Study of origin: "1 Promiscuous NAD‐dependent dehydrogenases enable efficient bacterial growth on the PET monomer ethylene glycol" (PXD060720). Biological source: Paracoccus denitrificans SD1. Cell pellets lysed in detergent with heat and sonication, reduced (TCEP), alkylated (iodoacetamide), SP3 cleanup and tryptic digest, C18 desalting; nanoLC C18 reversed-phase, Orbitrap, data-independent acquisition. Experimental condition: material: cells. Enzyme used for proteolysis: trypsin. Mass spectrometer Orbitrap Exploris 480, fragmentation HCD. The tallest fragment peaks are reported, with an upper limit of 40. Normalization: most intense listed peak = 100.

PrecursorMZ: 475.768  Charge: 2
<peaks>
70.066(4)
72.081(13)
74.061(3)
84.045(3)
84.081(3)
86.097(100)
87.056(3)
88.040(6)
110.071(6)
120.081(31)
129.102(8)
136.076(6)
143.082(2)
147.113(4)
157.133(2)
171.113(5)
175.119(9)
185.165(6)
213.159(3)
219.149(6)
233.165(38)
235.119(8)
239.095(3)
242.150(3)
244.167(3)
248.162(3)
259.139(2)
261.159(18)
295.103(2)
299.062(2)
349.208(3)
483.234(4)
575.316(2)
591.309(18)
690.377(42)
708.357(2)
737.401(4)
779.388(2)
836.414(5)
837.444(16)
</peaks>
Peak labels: 175.119 [y1 +R]; 591.309 [y5]; 690.377 [y6 +V]; 837.444 [y7 +F]; 261.159 [b2 +IF]; 259.139 [y2-NH3]; 233.165 [a2]; 72.081 [V immonium]; 74.061 [T immonium]; 86.097 [L/I immonium]; 88.040 [D immonium]; 120.081 [F immonium]
Putative IDs:
#1 IFVDTVTR (0.99)
Mods: none
Chemical formula: C43H71N11O13
Explained intensity: 73%
Cleavages seen: 4 of 7
Neutral mass: 949.521 Da
Order not shown by the fragments: D4-T7